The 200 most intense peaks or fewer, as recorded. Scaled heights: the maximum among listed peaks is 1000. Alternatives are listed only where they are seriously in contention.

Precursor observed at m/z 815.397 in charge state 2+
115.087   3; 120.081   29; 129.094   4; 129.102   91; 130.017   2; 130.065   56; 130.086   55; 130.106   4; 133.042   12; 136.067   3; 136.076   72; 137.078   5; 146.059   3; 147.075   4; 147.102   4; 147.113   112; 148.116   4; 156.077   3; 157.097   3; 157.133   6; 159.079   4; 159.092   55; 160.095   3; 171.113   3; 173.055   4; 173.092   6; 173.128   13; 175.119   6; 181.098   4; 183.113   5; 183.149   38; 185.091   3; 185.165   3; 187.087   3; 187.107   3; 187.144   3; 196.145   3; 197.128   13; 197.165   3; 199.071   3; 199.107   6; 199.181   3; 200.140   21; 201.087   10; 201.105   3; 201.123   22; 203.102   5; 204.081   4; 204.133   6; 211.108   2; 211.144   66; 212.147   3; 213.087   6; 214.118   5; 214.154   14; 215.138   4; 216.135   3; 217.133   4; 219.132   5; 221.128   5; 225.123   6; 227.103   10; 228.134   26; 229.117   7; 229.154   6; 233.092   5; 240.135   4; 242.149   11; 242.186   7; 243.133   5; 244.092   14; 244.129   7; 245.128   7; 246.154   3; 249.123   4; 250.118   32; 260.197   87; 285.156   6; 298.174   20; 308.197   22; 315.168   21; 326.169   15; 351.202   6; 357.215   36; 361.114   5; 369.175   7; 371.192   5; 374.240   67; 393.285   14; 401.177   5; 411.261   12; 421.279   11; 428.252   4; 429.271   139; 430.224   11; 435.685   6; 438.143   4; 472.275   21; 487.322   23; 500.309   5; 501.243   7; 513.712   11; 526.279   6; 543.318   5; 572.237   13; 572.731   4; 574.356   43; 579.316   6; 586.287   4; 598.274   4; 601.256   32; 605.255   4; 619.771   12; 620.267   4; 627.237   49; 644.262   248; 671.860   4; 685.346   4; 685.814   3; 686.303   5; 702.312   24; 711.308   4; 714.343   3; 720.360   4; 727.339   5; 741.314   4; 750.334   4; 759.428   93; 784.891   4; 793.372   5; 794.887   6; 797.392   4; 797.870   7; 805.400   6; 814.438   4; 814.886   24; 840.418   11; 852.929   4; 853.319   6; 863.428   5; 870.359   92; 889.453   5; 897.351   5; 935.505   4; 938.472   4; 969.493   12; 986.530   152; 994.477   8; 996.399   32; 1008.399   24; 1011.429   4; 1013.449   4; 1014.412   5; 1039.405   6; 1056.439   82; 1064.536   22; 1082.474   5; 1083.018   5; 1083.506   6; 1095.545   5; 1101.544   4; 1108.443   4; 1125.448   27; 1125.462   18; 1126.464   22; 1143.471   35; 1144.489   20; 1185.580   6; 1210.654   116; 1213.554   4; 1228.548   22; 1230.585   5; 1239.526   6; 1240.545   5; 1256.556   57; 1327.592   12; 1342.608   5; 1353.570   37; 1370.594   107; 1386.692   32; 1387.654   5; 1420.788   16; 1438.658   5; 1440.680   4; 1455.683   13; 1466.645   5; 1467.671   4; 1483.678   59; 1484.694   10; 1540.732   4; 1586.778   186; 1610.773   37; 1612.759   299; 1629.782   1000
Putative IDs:
1) (+43.01)-AEREDPEWSLNIK (0.75)
Marked peaks: 129.10 (y1-H2O+) | 130.09 (y1-NH3+) | 147.11 (y1+) | 148.12 (y1+ isotope) | 159.09 (W immonium) | 160.10 (W immonium isotope) | 242.19 (y2-H2O+) | 244.09 (b2+) | 260.20 (y2+) | 315.17 (internal SLN) | 357.22 (y3-NH3+) | 374.24 (y3+) | 401.18 (internal RED) | 428.25 (internal SLNI) | 435.69 (b7++) | 487.32 (y4+) | 501.24 (internal WSLN) | 572.24 (b9++) | 574.36 (y5+) | 619.77 (b10-H2O++) | 620.27 (b10-H2O++ isotope) | 627.24 (b5-NH3+) | 644.26 (b5+) | 685.35 (y11-NH3++) | 727.34 (internal PEWSLN) | 741.31 (b6+) | 870.36 (b7+) | 969.49 (y8-NH3+) | 986.53 (y8+) | 1039.41 (b8-NH3+) | 1056.44 (b8+) | 1125.46 (b9-H2O+) | 1126.46 (b9-H2O+ isotope) | 1143.47 (b9+) | 1239.53 (b10-NH3+) | 1256.56 (b10+) | 1342.61 (a11+) | 1353.57 (b11-NH3+) | 1370.59 (b11+) | 1386.69 (y11+) | 1455.68 (a12+) | 1466.65 (b12-NH3+) | 1483.68 (b12+) | 1484.69 (b12+ isotope) | 1629.78 (p+)

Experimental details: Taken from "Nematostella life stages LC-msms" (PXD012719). The sample was sourced from Nematostella vectensis. The protein sample was treated with trypsin for digestion. Data were collected on Q Exactive. These are deconvoluted peaks, so an ion of higher charge, the precursor included, can appear at its 1+ m/z.